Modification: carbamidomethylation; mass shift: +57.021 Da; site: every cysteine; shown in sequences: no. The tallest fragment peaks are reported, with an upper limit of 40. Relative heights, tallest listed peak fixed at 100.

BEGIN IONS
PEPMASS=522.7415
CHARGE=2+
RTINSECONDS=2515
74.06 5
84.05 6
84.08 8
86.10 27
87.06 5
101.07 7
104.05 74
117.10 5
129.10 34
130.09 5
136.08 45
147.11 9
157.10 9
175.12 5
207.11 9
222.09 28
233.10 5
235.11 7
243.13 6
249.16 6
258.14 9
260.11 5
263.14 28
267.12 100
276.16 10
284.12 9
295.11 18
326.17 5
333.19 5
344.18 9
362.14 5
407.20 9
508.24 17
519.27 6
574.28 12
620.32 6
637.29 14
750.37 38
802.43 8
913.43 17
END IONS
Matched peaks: imm(T) 74.06, imm(E-18) 84.05, imm(K-17) 84.08, imm(L/I) 86.10, imm(M) 104.05, y1-18 129.10, y1-17 130.09, imm(Y) 136.08, y1 147.11, int(TM) 233.10, int(LE) 243.13, y2-18 258.14, a2 267.12, y2 276.16, b2 295.11, int(LET-18) 326.17, int(LET) 344.18, int(ETM) 362.14, y3 407.20, y4 508.24, y5 637.29, y6 750.37, y7 913.43
Peptide call: MYLETMEK (prob. 0.99)
Modifications: none | Calculated mass: 1043.4668 Da | Precursor error: +1.6 ppm | Bonds covered: 7 of 7 | Protein: Protein HflK (Pden_3670, A1B893) | Observed mass: 1043.468 Da | Stretches of unproven order: none

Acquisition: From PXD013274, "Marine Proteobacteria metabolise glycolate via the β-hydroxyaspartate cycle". The analysed material came from Paracoccus denitrificans PD1222. Experimental condition: strain: PD1222; material: cells; time: mid-exponential phase; extract: SDS lysate, tryptic peptides (SP3). The sample was digested using trypsin. MS instrument: Q Exactive.